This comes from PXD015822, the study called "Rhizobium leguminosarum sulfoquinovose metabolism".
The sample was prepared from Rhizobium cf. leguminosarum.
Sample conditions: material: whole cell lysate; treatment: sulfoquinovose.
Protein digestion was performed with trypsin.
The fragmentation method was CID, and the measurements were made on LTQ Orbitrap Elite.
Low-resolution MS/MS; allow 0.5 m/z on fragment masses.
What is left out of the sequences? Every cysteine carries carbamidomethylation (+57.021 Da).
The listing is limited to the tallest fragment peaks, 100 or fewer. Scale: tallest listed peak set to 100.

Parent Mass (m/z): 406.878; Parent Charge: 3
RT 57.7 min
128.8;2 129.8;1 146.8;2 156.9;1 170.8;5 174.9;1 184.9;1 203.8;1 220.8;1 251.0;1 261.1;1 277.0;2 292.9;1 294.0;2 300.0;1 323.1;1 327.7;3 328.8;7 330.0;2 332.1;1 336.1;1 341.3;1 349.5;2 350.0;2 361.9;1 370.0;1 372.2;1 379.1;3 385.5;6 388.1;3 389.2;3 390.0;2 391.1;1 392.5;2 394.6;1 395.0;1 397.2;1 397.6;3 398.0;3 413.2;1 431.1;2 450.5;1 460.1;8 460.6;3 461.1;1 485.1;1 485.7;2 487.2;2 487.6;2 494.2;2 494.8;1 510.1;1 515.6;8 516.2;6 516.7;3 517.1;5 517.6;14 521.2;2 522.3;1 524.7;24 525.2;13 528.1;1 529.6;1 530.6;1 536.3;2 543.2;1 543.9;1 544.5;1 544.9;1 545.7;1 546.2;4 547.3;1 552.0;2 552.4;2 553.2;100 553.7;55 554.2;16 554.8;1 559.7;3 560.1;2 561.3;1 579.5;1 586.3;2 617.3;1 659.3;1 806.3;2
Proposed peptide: IGEIFIDM[+15.9949]HK
ID confidence: 50%
Competing matches: LGEIFIDM[+15.9949]HK 50%
Mass alone cannot separate the I and L versions.
Precursor neutral mass: 1217.612 Da
Marked peaks under the best match: y(7)²⁺ at 460.1, y(8)²⁺ at 524.7, y(4) at 546.2, y(4) 13C at 547.3, y(9)²⁺ at 553.2